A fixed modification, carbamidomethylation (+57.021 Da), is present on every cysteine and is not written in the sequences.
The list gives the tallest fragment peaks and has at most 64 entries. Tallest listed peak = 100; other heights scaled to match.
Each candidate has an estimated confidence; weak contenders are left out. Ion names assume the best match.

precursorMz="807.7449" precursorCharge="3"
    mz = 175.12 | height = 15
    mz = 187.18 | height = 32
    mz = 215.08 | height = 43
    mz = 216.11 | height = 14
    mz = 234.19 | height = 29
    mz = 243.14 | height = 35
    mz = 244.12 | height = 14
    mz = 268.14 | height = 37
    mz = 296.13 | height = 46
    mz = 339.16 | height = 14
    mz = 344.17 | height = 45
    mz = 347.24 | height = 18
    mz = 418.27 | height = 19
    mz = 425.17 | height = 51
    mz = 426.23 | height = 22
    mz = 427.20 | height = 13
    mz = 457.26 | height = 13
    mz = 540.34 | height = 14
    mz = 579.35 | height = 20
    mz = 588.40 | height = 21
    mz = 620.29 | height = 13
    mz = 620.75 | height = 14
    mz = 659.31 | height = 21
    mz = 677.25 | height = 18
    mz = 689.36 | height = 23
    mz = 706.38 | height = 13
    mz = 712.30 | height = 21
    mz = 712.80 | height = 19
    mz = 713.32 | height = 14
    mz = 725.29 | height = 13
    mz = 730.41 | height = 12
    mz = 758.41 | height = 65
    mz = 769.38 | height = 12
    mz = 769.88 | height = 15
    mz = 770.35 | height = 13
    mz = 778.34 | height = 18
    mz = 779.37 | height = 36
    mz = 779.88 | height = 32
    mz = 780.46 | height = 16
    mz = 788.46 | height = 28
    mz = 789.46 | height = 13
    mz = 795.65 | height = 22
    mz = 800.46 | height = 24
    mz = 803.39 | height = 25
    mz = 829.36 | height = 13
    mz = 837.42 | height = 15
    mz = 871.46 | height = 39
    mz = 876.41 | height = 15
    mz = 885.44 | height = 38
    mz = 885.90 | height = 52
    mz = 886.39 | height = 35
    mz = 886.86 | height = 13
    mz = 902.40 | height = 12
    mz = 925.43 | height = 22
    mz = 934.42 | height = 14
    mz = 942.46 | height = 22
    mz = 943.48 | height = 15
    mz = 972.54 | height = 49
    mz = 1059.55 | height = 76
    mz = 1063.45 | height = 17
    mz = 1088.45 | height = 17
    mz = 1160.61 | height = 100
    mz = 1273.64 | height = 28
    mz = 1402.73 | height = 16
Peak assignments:
234.19	y2 +SK
347.24	y3 +L
418.27	y4 +A
588.40	y6 +GL
788.46	y8 +SL
925.43	y9 +H
779.37	y14++
837.42	y15++ +D
885.90	y16++ +P
942.46	y17++ +N
1063.45	y19++ +EL
296.13	b3 +(-17.03)-QAI
425.17	b4 +E
876.41	y16-H2O++
268.14	a3
789.46	y8 isotope
Assignment: (-17.03)-QAIELNPDFSNFHHSLGLALSK - very strong, 99%
Mods: cyclisation to pyroglutamate on the N-terminus
Elemental formula: C110H165N29O33
Calculated monoisotopic mass: 2420.2125 Da
Mass error: +0.2 ppm
Intensity explained: 27%
Bonds covered: 12 of 21
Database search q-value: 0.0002
Protein match: TPR repeat (Tery_1499, Q115N9)
Position in protein: 102-123
Protein's organism: Trichodesmium erythraeum
Precursor neutral mass: 2420.213 Da
Order not shown by the fragments: Q1-I3, F9-H13, S15-L16, G17-L18, S21-K22

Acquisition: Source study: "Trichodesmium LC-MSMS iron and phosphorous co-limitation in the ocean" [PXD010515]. The sample under study is from Trichodesmium erythraeum IMS101. The sample: strain: IMS101. Proteolysis was carried out with trypsin. Spectra from Orbitrap Fusion. Fragments were measured at unit resolution, so match them within 0.5 m/z.